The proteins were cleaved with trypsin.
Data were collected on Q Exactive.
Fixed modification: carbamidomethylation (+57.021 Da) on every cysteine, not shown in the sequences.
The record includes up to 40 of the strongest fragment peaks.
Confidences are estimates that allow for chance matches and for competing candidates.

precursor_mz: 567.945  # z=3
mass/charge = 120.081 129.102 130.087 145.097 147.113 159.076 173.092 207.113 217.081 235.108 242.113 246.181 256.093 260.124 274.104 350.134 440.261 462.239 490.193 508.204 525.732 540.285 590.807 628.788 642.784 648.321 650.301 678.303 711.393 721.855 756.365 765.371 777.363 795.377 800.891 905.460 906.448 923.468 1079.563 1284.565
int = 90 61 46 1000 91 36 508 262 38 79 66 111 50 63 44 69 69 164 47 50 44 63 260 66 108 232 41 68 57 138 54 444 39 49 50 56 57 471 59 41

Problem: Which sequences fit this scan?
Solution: TASFDTGVPDRDGHVK
Confidence: 99%

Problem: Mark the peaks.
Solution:
120.081  immonium F
129.102  y(1)-H2O
130.087  y(1)-NH3
145.097  a(2)
147.113  y(1)
159.076  int AS
173.092  b(2)
207.113  int SF-CO
217.081  int DT
235.108  int SF
242.113  b(3)-H2O
246.181  y(2)
256.093  int DTG-H2O
260.124  b(3)
274.104  int DTG
350.134  int SFD
440.261  y(4)
462.239  y(8)^2
540.285  y(10)^2
590.807  y(11)^2
648.321  y(12)^2
711.393  y(6)
721.855  y(13)^2
756.365  y(14)-H2O^2
765.371  y(14)^2
800.891  y(15)^2
905.460  y(8)-H2O
906.448  y(8)-NH3
923.468  y(8)
1079.563  y(10)

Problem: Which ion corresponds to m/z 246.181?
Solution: What appears at m/z 246.181 is y(2), namely the last 2 residues (VK), charge 1+.

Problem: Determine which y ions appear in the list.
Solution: y1, y2, y4, y6, y8, y10, y11, y12, y13, y14 and y15.

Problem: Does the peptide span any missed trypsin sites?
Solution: missed=1; after R11.